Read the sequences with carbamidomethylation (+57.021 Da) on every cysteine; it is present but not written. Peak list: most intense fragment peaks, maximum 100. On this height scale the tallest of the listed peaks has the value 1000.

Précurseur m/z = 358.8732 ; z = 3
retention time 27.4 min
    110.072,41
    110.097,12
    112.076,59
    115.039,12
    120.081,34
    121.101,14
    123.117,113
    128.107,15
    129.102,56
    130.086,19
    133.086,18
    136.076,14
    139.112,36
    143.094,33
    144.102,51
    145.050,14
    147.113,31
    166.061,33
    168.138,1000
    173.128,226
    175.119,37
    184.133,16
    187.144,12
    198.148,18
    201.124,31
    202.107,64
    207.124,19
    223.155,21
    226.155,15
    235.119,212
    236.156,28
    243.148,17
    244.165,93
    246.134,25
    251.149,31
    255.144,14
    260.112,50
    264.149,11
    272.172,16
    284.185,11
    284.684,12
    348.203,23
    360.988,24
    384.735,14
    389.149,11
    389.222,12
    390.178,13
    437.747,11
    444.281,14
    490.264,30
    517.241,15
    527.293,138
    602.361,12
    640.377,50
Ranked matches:
1. SLPHLPGTPR, probability 0.90
Modified residues: none
Matched intensity: 20%
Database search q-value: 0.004
Precursor neutral mass: 1073.598 Da
What each peak is: 175.119 y1, 272.172 y2, 527.293 y5, 264.149 y5^2, 640.377 y6, 389.222 y7^2, 437.747 y8^2, 201.124 b2, 255.144 y2-NH3, 173.128 a2, 110.072 imm(H)

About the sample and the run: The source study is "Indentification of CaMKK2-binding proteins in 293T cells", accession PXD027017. The biological material was derived from Homo sapiens. Conditions of this sample: strain: HEK293T; material: cells; genotype: Flag empty vector; treatment: pull-down control (Flag empty vector); extract: anti-Flag immunoprecipitate. Proteins were subjected to digestion with trypsin. Instrument and fragmentation method: Q Exactive, HCD.